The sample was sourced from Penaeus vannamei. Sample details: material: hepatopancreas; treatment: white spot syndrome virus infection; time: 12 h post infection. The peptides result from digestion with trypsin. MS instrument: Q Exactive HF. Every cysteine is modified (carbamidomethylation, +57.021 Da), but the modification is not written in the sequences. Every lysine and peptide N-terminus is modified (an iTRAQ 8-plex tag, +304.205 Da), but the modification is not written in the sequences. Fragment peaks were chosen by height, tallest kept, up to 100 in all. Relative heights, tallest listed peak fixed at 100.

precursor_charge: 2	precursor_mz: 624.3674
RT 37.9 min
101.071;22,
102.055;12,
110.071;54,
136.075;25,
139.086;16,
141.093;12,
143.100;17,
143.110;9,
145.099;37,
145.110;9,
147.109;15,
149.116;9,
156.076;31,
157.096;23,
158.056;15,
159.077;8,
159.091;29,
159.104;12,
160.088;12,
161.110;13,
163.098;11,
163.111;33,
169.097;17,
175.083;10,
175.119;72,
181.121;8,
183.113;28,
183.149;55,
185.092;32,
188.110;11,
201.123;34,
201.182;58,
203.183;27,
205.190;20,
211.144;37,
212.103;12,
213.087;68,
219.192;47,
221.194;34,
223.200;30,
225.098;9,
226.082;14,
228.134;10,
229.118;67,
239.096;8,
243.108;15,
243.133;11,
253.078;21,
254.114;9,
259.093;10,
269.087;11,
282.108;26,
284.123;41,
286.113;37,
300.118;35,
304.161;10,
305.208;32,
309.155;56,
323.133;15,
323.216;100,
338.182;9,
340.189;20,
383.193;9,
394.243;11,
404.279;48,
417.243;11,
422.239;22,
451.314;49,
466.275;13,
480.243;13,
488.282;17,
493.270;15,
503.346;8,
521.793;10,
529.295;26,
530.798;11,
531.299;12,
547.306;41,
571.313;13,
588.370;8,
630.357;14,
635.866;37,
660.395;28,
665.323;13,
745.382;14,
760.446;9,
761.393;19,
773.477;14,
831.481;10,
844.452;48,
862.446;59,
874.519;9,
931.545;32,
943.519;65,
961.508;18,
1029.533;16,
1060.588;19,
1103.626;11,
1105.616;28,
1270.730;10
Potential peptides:
1. VVQEALER (90%)
Modified residues: only the fixed ones; Precursor mass error: +1.2 ppm; Bonds covered: 6 of 7; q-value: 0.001; Protein match: ABC-type xenobiotic transporter (C7M84_017121, A0A3R7M1T2); Protein positions: 896-903; Precursor neutral mass: 1246.720 Da
Annotation:
  101.071 imm(Q)
  102.055 imm(E)
  175.119 y1
  304.161 y2
  404.279 b1
  417.243 y3
  488.282 y4
  503.346 b2
  745.382 y6
  760.446 b4
  831.481 b5
  844.452 y7